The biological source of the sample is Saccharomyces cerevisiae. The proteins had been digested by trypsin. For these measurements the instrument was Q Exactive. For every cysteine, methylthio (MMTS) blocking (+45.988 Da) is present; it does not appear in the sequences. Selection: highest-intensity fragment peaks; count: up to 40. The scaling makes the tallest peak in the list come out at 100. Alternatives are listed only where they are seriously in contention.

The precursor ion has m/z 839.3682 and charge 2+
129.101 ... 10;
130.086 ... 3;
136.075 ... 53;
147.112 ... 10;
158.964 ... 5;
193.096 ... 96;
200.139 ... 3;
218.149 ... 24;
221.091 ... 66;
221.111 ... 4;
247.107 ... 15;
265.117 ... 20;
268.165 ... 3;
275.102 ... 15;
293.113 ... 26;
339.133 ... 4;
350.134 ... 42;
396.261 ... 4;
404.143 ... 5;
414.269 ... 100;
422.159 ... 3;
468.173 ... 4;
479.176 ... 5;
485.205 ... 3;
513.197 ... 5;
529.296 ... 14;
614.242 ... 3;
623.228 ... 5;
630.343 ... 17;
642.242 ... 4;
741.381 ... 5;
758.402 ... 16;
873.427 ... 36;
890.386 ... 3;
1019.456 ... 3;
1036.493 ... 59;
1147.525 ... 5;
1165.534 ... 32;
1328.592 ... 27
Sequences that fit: {"GYEYEYDQTDPVAK": "99%"}
Modified residues: none | Molecular formula: C75H104N16O28 | Calculated mass: 1676.7206 Da | Precursor error: +0.7 ppm | Intensity explained: 93% | Source protein: Protein ECM21 (ECM21, P38167) | Precursor neutral mass: 1676.722 Da
Labelled peaks:
y4	414.269
a2	193.096
b2	221.091
y9	1036.493
imm. Y	136.075
b3	350.134
y8	873.427
y10	1165.534
y11	1328.592
int. YE	293.113
y2	218.149
int. YE-28	265.117
y6	630.343
y7	758.402
int. YE-18	275.102
y5	529.296
y1	147.112
y1-18	129.101
y10-18	1147.525
y7-17	741.381
b4	513.197
b5	642.242
y4-18	396.261
y9-17	1019.456
y1-17	130.086
int. PVA	268.165
a5	614.242
y2-18	200.139
a4	485.205